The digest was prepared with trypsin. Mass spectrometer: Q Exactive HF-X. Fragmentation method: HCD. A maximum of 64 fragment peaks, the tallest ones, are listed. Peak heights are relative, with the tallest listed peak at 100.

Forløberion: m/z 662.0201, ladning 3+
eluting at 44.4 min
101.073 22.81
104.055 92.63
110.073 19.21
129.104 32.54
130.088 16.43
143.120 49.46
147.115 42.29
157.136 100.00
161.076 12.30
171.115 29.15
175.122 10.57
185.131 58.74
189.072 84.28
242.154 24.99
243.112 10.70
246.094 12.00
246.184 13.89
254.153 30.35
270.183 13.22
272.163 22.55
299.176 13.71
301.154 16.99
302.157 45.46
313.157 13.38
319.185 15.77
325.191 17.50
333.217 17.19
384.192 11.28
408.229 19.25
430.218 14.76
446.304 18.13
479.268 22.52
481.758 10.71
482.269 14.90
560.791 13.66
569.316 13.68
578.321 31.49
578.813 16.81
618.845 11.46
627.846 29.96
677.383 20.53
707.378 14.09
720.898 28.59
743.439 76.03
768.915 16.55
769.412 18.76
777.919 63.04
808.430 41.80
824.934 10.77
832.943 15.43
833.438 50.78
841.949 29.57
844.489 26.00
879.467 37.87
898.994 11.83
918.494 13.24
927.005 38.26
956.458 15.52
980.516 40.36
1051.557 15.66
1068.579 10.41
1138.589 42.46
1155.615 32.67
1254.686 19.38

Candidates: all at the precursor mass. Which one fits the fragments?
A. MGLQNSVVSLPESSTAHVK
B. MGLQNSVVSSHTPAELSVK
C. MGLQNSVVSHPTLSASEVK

Which one? B, MGLQNSVVSSHTPAELSVK.

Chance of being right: 99%
Peak identities: 101.07 [Q immonium], 104.06 [M immonium], 110.07 [H immonium], 129.10 [y1-H2O], 130.09 [y1-NH3], 143.12 [internal GL-CO], 147.12 [y1], 161.08 [a2], 171.12 [internal GL], 189.07 [b2], 242.15 [internal LQ], 243.11 [internal QN], 246.18 [y2], 299.18 [internal GLQ], 301.15 [internal NSV], 302.16 [b3], 333.22 [y3], 430.22 [b4], 446.30 [y4], 482.27 [y9-H2O++], 618.85 [y12-H2O++], 627.85 [y12++], 677.38 [y13++], 720.90 [y14++], 743.44 [y7], 768.92 [y15-H2O++], 769.41 [y15-NH3++], 777.92 [y15++], 832.94 [y16-H2O++], 833.44 [y16-NH3++], 841.95 [y16++], 844.49 [y8], 918.49 [y18-NH3++], 927.01 [y18++], 1051.56 [y10-NH3], 1068.58 [y10], 1138.59 [y11-NH3], 1155.62 [y11], 1254.69 [y12]
Likely interfering peptide: ALSATATEVANFK (2+, m/z 661.86): 185.13 [b2], 272.16 [b3], 408.23 [y3], 479.27 [y4], 707.38 [y6], 808.43 [y7], 879.47 [y8], 980.52 [y9]